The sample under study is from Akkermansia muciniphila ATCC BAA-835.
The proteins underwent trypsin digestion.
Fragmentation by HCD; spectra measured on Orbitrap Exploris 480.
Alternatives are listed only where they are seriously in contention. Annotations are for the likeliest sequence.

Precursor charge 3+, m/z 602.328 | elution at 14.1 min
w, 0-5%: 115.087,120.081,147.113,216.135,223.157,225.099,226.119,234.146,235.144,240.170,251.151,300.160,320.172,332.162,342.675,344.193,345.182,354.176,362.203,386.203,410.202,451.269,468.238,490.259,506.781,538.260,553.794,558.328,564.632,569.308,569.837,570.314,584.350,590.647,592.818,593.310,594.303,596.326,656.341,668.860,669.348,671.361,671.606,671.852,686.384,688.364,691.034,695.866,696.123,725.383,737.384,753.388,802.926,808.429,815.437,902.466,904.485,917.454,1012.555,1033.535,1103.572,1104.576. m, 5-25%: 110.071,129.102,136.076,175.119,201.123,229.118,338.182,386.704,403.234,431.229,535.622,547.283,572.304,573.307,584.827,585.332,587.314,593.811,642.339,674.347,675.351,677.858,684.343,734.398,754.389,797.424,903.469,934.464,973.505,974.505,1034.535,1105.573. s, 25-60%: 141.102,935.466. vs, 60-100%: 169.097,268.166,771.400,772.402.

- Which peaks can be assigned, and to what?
  110.07 is imm(H) | 175.12 is y1 | 201.12 is b2 | 320.17 is b3-H2O | 338.18 is b3 | 342.68 is y6 2+ | 344.19 is y3-NH3 | 451.27 is b4 | 490.26 is y4 | 506.78 is y9 2+ | 535.62 is y15 3+ | 547.28 is y5 | 564.63 is y16 3+ | 584.83 is y11 2+ | 585.33 is y11 2+ 13C | 596.33 is parent-H2O 3+ | 642.34 is y12 2+ | 669.35 is y13-NH3 2+ | 677.86 is y13 2+ | 684.34 is y6 | 734.40 is y14 2+ | 797.42 is y7 | 802.93 is y15 2+ | 1012.56 is y9

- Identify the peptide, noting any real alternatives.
  LSHIAN(deam)GVSKLHGEVSR (0.99)